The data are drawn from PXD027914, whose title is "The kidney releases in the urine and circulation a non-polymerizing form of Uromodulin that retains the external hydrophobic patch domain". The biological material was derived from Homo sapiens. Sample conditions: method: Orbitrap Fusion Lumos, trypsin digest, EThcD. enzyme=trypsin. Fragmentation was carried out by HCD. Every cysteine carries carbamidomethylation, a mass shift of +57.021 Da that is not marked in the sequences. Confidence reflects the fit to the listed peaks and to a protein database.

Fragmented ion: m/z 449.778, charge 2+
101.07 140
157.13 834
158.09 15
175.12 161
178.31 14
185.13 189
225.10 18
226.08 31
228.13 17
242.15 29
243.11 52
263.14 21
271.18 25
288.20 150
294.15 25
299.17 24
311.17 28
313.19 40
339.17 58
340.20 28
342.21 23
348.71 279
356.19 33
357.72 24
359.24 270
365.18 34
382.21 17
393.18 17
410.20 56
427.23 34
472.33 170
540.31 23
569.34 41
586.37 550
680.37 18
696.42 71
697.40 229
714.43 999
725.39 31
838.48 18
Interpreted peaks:
mz,ion
175.12,y1+ +R
288.20,y2+ +L
359.24,y3+ +A
472.33,y4+ +L
586.37,y5+ +N
714.43,y6+ +Q
357.72,y6++
185.13,b2+ +AI
313.19,b3+ +Q
427.23,b4+ +N
540.31,b5+ +L
158.09,y1-NH3+
271.18,y2-NH3+
342.21,y3-NH3+
569.34,y5-NH3+
697.40,y6-NH3+
410.20,b4-NH3+
157.13,a2+
228.13,internal-NL
242.15,internal-IQ
243.11,internal-QN
299.17,internal-NLA
356.19,internal-IQN
101.07,imm(Q)
Assignment: AIQNLALR
Est. probability: 99%
Next best: nothing close
PTMs: none
Source protein: Monocyte differentiation antigen CD14 (CD14, P08571)
Residues: 223-230
Specificity: one end was not made by the enzyme
Order not fixed by the main ion series: A1-I2